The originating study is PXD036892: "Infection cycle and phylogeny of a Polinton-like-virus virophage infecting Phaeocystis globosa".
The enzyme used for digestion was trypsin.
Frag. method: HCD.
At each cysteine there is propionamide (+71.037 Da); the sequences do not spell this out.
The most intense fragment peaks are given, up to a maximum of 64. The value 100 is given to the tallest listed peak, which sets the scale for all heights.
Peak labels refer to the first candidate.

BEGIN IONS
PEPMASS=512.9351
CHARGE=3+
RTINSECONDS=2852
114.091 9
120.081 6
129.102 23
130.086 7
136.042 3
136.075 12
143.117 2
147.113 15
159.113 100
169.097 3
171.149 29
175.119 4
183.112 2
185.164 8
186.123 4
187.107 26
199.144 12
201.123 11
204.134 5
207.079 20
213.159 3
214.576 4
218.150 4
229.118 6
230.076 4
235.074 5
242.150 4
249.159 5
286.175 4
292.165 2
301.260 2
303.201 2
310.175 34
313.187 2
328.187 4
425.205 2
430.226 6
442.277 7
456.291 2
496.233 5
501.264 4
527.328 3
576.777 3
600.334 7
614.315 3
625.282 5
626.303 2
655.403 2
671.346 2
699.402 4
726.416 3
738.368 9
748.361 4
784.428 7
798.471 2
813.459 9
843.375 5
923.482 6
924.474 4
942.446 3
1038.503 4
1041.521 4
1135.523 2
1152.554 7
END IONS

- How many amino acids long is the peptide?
  The peptide is 14 residues long.

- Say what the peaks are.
  y1 +K = 147.11; y2 +Y = 310.18; y3 +D = 425.21; y4 +A = 496.23; y5 +E = 625.28; y6 +L = 738.37; y8 +GK = 923.48; y9 +D = 1038.50; y10 +N = 1152.55; y10(2+) = 576.78; y11(2+) +V = 626.30; b2 +SV = 187.11; b3 +V = 286.18; b6 +VND = 614.32; b7 +G = 671.35; y1-H2O = 129.10; y1-NH3 = 130.09; y2-H2O = 292.17; y10-NH3 = 1135.52; b2-H2O = 169.10; a2 = 159.11; int VV-CO = 171.15; int GK = 186.12; int VV = 199.14; int ND = 230.08; int VVN = 313.19; Y immonium = 136.08

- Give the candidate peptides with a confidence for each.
  - SVVVNDGKLEADYK (0.99)